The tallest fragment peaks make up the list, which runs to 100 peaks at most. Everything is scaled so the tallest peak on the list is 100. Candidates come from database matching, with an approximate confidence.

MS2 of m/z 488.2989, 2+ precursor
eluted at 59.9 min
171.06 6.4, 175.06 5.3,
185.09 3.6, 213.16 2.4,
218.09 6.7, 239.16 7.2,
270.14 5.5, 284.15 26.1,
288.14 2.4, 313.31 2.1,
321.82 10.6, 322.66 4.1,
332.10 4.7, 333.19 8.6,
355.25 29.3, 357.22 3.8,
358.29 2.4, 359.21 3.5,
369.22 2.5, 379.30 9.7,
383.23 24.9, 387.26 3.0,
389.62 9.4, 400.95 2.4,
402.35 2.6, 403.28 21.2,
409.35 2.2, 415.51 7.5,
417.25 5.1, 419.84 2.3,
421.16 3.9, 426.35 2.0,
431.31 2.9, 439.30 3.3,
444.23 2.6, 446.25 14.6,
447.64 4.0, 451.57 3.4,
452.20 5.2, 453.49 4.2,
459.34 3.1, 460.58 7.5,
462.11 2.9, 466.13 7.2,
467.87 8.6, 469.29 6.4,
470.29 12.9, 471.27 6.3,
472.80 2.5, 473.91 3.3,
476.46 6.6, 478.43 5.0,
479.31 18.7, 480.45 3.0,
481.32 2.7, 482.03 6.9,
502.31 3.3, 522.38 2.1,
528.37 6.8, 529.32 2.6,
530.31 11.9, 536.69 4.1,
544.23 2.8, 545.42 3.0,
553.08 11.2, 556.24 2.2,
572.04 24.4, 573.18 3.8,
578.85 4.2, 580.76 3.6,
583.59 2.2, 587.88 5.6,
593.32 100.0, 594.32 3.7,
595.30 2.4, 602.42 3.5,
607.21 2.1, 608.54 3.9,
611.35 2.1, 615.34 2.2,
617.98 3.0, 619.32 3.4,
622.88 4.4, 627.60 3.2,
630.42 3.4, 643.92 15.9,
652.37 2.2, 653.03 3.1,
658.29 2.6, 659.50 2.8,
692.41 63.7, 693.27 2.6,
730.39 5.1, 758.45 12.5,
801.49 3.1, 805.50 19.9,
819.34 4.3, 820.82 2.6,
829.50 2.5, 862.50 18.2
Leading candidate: LGLVFLDAK (99%)
Modifications: none
Precursor mass error: +3.3 ppm
Share of listed intensity explained: 51%
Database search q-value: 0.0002
Residues the ladder does not order: none
Peak labels:
m/z 218.09: y2 +AK
m/z 333.19: y3 +D
m/z 446.25: y4 +L
m/z 593.32: y5 +F
m/z 692.41: y6 +V
m/z 805.50: y7 +L
m/z 403.28: y7^2+
m/z 862.50: y8 +G
m/z 171.06: b2 +LG
m/z 284.15: b3 +L
m/z 383.23: b4 +V
m/z 530.31: b5 +F
m/z 758.45: b7 +LD
m/z 829.50: b8 +A
m/z 355.25: a4
m/z 479.31: p-H2O^2+
m/z 594.32: y5 M+1
m/z 693.27: y6 M+1

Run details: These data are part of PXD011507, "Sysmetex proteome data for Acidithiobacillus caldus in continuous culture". The sample was prepared from Acidithiobacillus caldus. Sample conditions: strain: DSM 8584; genome: GCF_000175575.2; setting: axenic continuous culture, 38 °C; medium: Mackintosh basal salt medium with 5 mM potassium tetrathionate, pH 2.0. Proteins were subjected to digestion with trypsin. Instrument and fragmentation method: LTQ Orbitrap Elite, CID. Fragments were measured at unit resolution, so match them within 0.5 m/z.